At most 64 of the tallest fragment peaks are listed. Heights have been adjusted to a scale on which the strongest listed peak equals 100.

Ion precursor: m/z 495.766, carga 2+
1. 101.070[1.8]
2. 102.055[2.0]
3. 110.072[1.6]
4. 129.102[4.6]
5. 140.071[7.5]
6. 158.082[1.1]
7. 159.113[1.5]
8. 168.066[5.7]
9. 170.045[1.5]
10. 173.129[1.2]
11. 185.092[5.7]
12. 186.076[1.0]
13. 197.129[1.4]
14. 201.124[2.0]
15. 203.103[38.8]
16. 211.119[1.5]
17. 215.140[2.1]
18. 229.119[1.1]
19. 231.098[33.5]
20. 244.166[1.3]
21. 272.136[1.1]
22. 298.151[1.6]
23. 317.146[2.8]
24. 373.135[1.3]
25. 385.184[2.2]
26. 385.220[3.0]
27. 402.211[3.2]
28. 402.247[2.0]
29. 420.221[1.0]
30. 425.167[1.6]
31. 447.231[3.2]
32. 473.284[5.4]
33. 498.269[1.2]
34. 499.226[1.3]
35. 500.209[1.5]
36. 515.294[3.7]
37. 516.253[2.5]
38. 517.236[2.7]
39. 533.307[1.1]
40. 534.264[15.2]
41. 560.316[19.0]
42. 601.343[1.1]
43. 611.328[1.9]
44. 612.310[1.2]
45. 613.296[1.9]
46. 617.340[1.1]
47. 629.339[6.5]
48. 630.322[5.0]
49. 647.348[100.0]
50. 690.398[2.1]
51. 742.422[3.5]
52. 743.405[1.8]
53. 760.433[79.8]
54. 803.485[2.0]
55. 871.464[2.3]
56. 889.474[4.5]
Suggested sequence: TEISSARNI, 99%
Molecular formula: C40H71N13O16; Intensity explained: 77%; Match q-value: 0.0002; Precursor neutral mass: 989.517 Da; Stretches of unproven order: R7-I9
Fragment matches: {"imm. E": 102.055, "internal IS-CO": 173.129, "internal IS": 201.124, "a2": 203.103, "y2-NH3": 229.119, "b2": 231.098, "y3-NH3": 385.220, "internal SSAR": 402.211, "y3": 402.247, "y4": 473.284, "y5": 560.316, "y6-H2O": 629.339, "y6-NH3": 630.322, "y6": 647.348, "y7-H2O": 742.422, "y7-NH3": 743.405, "y7": 760.433, "y8-H2O": 871.464, "y8": 889.474}

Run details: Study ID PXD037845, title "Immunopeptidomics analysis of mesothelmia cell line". Species: Homo sapiens. No protease was used to prepare these peptides. Instrument used: Orbitrap Fusion.